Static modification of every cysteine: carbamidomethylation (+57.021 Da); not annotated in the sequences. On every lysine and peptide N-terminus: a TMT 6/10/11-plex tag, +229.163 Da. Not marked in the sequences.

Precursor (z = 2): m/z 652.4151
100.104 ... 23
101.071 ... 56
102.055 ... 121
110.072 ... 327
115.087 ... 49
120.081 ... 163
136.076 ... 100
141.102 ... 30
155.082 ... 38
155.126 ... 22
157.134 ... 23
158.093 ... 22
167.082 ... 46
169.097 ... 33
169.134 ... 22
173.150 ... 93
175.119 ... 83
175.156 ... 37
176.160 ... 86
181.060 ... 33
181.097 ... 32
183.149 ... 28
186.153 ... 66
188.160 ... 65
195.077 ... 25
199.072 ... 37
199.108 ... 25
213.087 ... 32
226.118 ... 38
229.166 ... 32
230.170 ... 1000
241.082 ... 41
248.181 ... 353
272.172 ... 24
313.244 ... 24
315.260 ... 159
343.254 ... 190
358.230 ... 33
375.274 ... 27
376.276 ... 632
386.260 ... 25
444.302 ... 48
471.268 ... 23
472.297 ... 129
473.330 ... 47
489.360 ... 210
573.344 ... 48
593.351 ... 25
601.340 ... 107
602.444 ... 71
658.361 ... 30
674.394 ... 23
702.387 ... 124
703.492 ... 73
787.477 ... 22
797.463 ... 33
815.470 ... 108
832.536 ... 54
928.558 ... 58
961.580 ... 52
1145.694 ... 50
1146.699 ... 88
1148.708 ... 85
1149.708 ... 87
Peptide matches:
* IEETLIK (very strong, 99%)
PTMs: only the fixed ones; Calculated monoisotopic mass: 1302.8164 Da; Explained intensity: 55%; Backbone bonds with an ion: 6 of 6; Order taken from the database: none
Explained peaks:
- Imm-E, 102.06
- intact tag, 230.17
- a1, 315.26
- b1, 343.25
- y1, 376.28
- a2, 444.30
- b2, 472.30
- y2, 489.36
- a3, 573.34
- b3, 601.34
- y3, 602.44
- a4, 674.39
- b4, 702.39
- y4, 703.49
- a5, 787.48
- b5-H2O, 797.46
- b5, 815.47
- y5, 832.54
- b6, 928.56
- y6, 961.58

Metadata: The sample was obtained from Homo sapiens. The sample: strain: MCF-7; material: cells; mixed conditions: estrogen; estrogen plus rapamycin. Spectrometer: Q Exactive.